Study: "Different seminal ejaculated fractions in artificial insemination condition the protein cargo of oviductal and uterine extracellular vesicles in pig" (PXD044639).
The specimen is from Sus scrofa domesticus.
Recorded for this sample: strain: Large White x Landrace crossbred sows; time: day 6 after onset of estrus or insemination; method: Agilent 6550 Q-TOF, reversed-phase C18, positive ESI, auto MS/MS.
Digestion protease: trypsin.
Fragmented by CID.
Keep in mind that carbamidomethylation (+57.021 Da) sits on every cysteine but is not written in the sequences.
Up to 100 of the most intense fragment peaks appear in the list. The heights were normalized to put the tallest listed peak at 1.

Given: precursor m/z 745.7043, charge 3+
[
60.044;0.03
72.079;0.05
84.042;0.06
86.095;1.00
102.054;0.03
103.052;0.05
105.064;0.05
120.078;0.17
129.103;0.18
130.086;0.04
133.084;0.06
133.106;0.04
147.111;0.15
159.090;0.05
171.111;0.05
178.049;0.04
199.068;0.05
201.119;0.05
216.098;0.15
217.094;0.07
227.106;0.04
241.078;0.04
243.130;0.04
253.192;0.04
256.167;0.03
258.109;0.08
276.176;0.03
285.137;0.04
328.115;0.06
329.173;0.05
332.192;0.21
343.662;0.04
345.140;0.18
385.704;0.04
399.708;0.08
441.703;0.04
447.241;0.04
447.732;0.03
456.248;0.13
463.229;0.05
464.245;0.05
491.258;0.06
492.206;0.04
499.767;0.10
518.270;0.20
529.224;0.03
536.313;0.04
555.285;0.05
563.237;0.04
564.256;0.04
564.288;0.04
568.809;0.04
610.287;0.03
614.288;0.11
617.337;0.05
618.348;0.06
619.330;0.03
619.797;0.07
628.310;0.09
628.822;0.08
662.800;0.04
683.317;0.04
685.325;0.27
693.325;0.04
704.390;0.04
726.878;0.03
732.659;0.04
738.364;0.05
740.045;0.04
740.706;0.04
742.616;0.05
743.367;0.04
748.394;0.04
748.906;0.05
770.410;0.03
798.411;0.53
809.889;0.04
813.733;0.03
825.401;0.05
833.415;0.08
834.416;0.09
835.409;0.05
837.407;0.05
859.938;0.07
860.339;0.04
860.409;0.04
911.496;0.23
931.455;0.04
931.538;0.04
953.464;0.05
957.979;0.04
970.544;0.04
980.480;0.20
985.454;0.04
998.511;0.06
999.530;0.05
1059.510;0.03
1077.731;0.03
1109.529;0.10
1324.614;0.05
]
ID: RQEEAALISQEFSEVWGQK 99%
Elemental formula: C98H151N27O33
Monoisotopic mass: 2234.0968 Da
Error: -2.5 ppm
Intensity explained: 65%
Cleavages seen: 12 of 18
Order not fixed by the main ion series: R1-A5, S13-E14, G17-Q18
Labelled peaks: 60.044 immonium S | 72.079 immonium V | 86.095 immonium L/I | 102.054 immonium E | 120.078 immonium F | 129.103 y1-H2O | 130.086 y1-NH3 | 147.111 y1 | 159.090 immonium W | 216.098 internal SQ | 256.167 internal AAL | 258.109 internal QE | 332.192 y3 | 345.140 internal SQE | 399.708 b7^2 | 447.241 b8-H2O^2 | 447.732 b8-NH3^2 | 456.248 b8^2 | 491.258 b9-NH3^2 | 492.206 internal SQEF | 499.767 b9^2 | 518.270 y4 | 555.285 b10-NH3^2 | 610.287 y10-H2O^2 | 614.288 b5 | 617.337 y5 | 619.797 b11-NH3^2 | 628.310 b11^2 | 662.800 y11^2 | 685.325 b6 | 693.325 b12-NH3^2 | 770.410 a7 | 798.411 b7 | 809.889 b14^2 | 833.415 y7 | 911.496 b8 | 980.480 y8 | 998.511 b9 | 1109.529 y9 | 1324.614 y11